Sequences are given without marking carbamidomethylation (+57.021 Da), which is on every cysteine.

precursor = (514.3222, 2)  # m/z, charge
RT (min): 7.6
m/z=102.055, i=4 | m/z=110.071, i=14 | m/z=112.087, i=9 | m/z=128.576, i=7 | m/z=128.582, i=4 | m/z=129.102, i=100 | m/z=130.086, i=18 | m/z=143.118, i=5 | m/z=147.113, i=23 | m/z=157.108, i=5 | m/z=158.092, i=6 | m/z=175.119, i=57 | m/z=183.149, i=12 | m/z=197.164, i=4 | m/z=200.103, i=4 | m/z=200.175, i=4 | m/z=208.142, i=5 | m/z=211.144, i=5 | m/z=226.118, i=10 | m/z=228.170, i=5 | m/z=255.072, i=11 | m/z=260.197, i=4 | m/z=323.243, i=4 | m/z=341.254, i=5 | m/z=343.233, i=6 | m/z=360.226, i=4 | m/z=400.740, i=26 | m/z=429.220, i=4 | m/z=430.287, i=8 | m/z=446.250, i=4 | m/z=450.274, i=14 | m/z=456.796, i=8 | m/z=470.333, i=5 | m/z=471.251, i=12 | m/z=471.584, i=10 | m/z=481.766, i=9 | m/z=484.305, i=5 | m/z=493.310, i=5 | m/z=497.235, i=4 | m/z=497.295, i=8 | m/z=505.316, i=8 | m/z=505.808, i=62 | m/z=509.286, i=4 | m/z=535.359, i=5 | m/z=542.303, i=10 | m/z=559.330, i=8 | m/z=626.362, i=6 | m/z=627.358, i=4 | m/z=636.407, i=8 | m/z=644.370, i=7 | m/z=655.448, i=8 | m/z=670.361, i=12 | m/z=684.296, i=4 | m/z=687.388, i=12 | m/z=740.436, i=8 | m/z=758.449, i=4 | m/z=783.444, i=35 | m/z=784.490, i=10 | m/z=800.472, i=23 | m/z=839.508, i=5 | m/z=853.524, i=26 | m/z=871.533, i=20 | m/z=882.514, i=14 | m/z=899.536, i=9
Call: KVLQEVRR - very strong, 99%
PTMs: none
Monoisotopic mass: 1026.6298 Da
Intensity explained: 49%
Bonds covered: 6 of 7
Observed mass: 1026.630 Da
Peak annotations:
102.055,imm. E
112.087,imm. R-NH3
157.108,y1-H2O
158.092,y1-NH3
175.119,y1
200.175,a2
211.144,b2-NH3
228.170,b2
323.243,b3-H2O
341.254,b3
400.740,y6++
430.287,y3
450.274,y7++
505.316,parent-H2O++
505.808,parent-NH3++
542.303,y4-NH3
559.330,y4
670.361,y5-NH3
687.388,y5
783.444,y6-NH3
800.472,y6
853.524,b7
882.514,y7-NH3
899.536,y7

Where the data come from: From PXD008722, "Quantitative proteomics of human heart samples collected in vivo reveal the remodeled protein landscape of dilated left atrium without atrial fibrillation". Sample from Homo sapiens. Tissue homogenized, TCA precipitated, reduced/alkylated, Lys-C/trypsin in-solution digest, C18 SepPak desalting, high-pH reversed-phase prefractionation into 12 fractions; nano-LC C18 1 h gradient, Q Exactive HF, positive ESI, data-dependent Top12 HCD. Protease: trypsin. The fragments were produced by HCD.